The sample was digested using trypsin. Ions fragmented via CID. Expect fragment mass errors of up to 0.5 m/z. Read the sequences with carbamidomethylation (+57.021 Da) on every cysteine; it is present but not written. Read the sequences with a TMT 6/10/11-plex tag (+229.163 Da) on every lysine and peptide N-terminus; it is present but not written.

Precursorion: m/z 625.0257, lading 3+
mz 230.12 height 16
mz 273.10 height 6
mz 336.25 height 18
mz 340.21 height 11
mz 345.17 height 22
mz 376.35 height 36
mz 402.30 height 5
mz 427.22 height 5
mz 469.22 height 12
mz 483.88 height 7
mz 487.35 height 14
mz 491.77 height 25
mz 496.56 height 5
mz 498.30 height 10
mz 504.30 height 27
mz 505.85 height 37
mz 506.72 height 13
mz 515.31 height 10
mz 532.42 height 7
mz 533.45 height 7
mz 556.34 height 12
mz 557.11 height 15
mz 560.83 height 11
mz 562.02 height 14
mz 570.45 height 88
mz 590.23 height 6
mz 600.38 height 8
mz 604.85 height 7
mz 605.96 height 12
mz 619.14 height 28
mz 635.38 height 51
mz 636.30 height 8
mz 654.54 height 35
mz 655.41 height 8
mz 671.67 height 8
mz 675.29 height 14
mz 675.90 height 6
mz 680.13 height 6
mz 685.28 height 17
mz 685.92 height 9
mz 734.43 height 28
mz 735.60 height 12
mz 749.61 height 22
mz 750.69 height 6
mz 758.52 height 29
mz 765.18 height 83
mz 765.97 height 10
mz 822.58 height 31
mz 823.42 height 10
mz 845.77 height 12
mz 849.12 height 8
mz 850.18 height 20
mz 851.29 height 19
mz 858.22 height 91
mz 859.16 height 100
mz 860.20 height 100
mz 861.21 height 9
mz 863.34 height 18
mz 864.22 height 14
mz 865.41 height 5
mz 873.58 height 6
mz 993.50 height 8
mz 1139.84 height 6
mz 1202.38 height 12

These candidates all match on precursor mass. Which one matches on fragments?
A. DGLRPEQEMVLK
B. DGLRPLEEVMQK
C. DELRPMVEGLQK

(B)
Ion types: b and y; matched: 10 for A, 19 for B and 8 for C.

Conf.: confident, 99%
Assignments: 376.35: y(1), 504.30: y(2), 635.38: y(3), 734.43: y(4), 863.34: y(5), 680.13: y(9)++, 765.18: y(11)++, 345.17: b(1), 402.30: b(2), 515.31: b(3), 336.25: b(4)++, 505.85: b(7)++, 570.45: b(8)++, 685.28: b(10)++, 749.61: b(11)++, 993.50: b(7)-NH3, 487.35: a(3) or y(2)-NH3, 619.14: precursor-H2O+++, 636.30: y(3) isotope, 735.60: y(4) isotope